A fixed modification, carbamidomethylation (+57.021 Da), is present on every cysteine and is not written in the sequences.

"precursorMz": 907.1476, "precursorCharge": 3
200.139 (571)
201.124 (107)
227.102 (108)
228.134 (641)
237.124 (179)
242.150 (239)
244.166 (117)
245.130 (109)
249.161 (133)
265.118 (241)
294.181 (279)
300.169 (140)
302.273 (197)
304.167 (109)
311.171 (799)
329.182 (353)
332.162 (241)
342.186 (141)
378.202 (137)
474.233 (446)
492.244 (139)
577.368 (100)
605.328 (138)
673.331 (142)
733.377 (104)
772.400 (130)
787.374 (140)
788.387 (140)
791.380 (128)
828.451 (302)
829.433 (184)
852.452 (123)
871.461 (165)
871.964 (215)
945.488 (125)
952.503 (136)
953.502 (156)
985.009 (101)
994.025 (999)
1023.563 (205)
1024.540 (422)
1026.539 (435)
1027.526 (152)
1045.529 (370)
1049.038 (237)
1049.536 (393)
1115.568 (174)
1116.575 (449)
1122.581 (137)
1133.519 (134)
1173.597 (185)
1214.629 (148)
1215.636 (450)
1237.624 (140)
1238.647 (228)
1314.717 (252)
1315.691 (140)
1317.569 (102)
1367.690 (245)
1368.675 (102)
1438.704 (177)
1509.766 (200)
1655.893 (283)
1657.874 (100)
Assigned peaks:
m/z 294.181: y2
m/z 577.368: y5
m/z 1045.529: y9
m/z 1116.575: y10
m/z 1215.636: y11
m/z 1314.717: y12
m/z 1655.893: y15
m/z 828.451: y15²⁺
m/z 871.964: y16²⁺
m/z 945.488: y17²⁺
m/z 994.025: y18²⁺
m/z 228.134: b2
m/z 329.182: b3
m/z 492.244: b4
m/z 605.328: b5
m/z 733.377: b6
m/z 1027.526: y9-H2O
m/z 985.009: y18-H2O²⁺
m/z 1049.038: y19-H2O²⁺
m/z 1049.536: y19-NH3²⁺
m/z 1237.624: y22-H2O²⁺
m/z 311.171: b3-H2O
m/z 474.233: b4-H2O
m/z 1657.874: b15-NH3
m/z 200.139: a2
m/z 237.124: internal TY-CO
m/z 242.150: internal LQ
m/z 245.130: internal PF
m/z 265.118: internal TY
m/z 332.162: internal PFS
m/z 342.186: internal PML
m/z 378.202: internal LTY
Hits:
#1 NLTYLQPFSPMLVVAHTN(+0.98)DVALFK	90%
Protein: Spondin domain-containing protein (Esi_0057_0084, D7G4K4)
Species: Ectocarpus siliculosus
Measured neutral mass: 2718.421 Da
Stretches of unproven order: N1-L2, P10-L12, H16-D19, V20-L22, F23-K24

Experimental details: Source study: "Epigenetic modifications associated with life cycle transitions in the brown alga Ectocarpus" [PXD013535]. The sample comes from Ectocarpus siliculosus. Conditions of this sample: strain: Ec32; material: histones from isolated nuclei; extract: acid-extracted histones, SDS-PAGE gel band, protease digest. enzyme=trypsin. Precursors were fragmented using HCD; instrument: Q Exactive HF-X.